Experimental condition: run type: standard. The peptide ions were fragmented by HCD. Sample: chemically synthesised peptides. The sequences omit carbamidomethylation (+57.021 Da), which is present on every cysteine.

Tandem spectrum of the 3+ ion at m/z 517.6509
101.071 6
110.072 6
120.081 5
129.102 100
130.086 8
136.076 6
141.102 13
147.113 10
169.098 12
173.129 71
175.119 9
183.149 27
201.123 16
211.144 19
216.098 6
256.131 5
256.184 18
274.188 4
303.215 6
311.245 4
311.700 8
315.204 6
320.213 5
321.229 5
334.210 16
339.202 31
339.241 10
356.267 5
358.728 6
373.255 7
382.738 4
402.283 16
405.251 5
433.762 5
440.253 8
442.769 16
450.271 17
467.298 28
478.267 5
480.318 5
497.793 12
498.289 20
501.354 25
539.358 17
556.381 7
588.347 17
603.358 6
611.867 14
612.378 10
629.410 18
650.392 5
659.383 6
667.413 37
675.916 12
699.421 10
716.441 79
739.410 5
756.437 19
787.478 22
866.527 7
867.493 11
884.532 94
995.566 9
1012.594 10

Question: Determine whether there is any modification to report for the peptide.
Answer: No.

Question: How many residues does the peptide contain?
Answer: The peptide has 14 residues.

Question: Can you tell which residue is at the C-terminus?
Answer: Lysine, symbol K.

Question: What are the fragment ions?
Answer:
ion	m/z
y1	147.113
y2	303.215
y3	402.283
y4	501.354
y5	629.410
y6	716.441
y6^2	358.728
y7	787.478
y8	884.532
y8^2	442.769
y9	1012.594
y11^2	611.867
y12^2	675.916
b2	201.123
b5	539.358
b6	667.413
b6^2	334.210
b7^2	382.738
y1-18	129.102
y1-17	130.086
y5-17	612.378
y6-17	699.421
y8-18	866.527
y8-18^2	433.762
y9-17	995.566
y9-18^2	497.793
y9-17^2	498.289
y11-17^2	603.358
b6-17	650.392
a2	173.129
PA-28 internal	141.102
PA internal	169.098
PI-28 internal	183.149
PI internal	211.144
SQ internal	216.098
PAS internal	256.131
PIQ internal	339.202
IKP internal	339.241
KPIQ internal	467.298
immonium Q	101.071

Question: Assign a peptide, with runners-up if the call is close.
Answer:
  SIKPIQPASQVVRK, 99%

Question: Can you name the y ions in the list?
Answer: y1, y2, y3, y4, y5, y6, y7, y8, y9, y11 and y12.

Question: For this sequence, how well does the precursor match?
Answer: theoretical_mz=517.6507; error=+0.3 ppm.

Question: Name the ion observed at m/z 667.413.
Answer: m/z 667.413 is labelled b6, which refers to the first 6 residues (SIKPIQ), charge 1+.

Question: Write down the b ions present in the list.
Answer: b2, b5, b6 and b7.